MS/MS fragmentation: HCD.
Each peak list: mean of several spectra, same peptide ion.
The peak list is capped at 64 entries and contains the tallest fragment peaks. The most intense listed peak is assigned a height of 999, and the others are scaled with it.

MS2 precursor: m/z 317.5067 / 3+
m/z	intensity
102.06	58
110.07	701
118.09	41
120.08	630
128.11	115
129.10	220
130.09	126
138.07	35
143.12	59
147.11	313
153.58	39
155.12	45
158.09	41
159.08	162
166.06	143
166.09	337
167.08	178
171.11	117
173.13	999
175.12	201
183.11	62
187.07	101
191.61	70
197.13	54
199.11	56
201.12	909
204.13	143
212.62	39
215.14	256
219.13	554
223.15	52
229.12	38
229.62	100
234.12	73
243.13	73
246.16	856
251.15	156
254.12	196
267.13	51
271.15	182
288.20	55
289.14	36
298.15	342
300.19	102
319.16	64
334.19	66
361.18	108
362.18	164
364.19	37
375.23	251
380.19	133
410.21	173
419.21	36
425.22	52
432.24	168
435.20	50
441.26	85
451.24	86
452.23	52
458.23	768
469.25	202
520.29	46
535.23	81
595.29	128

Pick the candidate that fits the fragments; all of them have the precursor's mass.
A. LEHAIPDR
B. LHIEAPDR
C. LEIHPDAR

C, which is LEIHPDAR.

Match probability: 99%
Fragment ions: Imm-E 102.06; Imm-H 110.07; y1-NH3 158.09; y1 175.12; y5^3 199.11; a2 215.14; y4^2 229.62; b2 243.13; y2 246.16; y5-H2O^2 289.14; y5^2 298.15; y3 361.18; internal EIH-H2O 362.18; internal EIH 380.19; y7-H2O^2 410.21; y7^2 419.21; y4 458.23; y5 595.29